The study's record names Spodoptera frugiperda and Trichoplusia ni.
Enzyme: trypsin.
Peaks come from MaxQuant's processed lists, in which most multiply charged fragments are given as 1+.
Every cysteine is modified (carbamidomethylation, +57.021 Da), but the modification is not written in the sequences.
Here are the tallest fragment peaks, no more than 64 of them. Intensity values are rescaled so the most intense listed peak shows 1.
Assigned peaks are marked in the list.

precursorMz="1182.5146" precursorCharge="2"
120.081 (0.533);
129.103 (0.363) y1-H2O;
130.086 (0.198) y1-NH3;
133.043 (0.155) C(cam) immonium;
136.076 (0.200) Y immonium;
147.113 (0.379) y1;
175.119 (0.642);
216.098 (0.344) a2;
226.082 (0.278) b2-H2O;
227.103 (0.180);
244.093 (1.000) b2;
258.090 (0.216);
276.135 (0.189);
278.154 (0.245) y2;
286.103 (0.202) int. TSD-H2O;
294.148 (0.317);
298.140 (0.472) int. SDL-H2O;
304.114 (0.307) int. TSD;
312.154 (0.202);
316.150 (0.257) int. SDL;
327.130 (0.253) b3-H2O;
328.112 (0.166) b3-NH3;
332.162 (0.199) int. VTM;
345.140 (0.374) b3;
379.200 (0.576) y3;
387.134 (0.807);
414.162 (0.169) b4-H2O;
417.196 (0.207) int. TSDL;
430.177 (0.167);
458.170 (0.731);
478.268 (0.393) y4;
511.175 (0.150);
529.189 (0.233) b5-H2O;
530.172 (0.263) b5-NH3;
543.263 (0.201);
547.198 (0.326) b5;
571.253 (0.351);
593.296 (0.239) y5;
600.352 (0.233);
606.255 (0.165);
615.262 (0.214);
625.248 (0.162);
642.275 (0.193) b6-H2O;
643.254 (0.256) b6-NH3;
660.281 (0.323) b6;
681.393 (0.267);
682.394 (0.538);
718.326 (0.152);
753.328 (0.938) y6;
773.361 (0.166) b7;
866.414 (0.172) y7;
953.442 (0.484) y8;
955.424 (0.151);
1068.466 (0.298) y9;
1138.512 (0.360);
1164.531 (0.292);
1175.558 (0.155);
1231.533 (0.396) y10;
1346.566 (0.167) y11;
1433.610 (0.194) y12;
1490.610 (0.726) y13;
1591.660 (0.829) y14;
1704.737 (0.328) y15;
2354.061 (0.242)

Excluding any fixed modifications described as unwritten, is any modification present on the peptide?
None to report.

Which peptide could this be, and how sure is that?
1) NETSDLLTGSDYDSICDVTMK (prob. 0.99)